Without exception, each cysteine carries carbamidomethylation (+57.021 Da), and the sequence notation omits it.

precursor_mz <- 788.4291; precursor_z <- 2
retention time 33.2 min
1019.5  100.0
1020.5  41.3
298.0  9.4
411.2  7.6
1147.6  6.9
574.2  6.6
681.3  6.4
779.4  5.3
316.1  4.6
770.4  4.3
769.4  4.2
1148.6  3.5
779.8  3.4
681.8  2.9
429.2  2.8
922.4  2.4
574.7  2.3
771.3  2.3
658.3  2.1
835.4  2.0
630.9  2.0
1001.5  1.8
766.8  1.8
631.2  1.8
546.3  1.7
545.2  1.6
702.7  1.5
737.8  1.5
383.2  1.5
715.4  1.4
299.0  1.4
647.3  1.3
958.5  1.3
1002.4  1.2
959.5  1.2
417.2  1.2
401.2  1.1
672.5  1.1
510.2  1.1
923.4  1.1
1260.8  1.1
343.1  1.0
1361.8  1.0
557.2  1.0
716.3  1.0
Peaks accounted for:
y6	647.3
y8 +GM	835.4
y9 +S	922.4
y10 +P	1019.5
y11 +K	1147.6
y11++	574.2
y13++ +TL	681.3
b3 +TLT	316.1
b4 +L	429.2
b3-H2O	298.0
b4-H2O	411.2
a8	770.4
precursor-H2O++	779.4
y9 13C	923.4
y10 13C	1020.5
y11 13C	1148.6
Possible identities: {"TLTLKPSGMSQGTVR": 0.99}
Modifications: none | Formula: C66H118N20O22S | Bond coverage: 7 of 14 | Residues the ladder does not order: T1-L2, G8-M9, S10-R15

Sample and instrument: Species: Rhizobium cf. leguminosarum. Sample details: material: whole cell lysate; treatment: sulfoquinovose. Digestion: trypsin. Acquired on LTQ Orbitrap Elite with CID. Low-resolution MS/MS; allow 0.5 m/z on fragment masses.